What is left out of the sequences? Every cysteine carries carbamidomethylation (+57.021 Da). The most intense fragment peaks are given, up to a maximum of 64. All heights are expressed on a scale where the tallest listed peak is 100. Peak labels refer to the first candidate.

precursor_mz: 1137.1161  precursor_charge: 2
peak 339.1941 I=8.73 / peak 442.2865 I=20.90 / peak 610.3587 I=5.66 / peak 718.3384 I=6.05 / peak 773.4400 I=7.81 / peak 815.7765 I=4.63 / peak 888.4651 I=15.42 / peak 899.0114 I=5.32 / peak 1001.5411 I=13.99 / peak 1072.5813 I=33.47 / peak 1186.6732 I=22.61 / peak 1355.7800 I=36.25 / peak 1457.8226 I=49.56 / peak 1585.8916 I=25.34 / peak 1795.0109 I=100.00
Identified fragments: y(7) 773.4400; y(8) +D 888.4651; y(9) +I 1001.5411; y(10) +A 1072.5813; y(13) +GLI 1355.7800; y(17) 1795.0109; internal PLQTGL 610.3587
Plausible peptides:
1. SVYEPLQTGLIAIDSMIPIGR (confidence 0.90)
Theoretical neutral mass: 2272.2137 Da
Error: +1.7 ppm
Explained intensity: 60%
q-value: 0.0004
Organism: Arabidopsis thaliana
Observed mass: 2272.218 Da
Order taken from the database: S1-E4, P5-T8, G9-I11, S15-R21

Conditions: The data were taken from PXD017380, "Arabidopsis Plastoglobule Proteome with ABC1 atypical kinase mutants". The sample under study is from Arabidopsis thaliana. Sample conditions: strain: Col-0; time: 2.5 weeks growth; medium: soil, 16 hour photoperiod. The peptides come from proteins digested with trypsin. For these measurements the instrument was Q Exactive.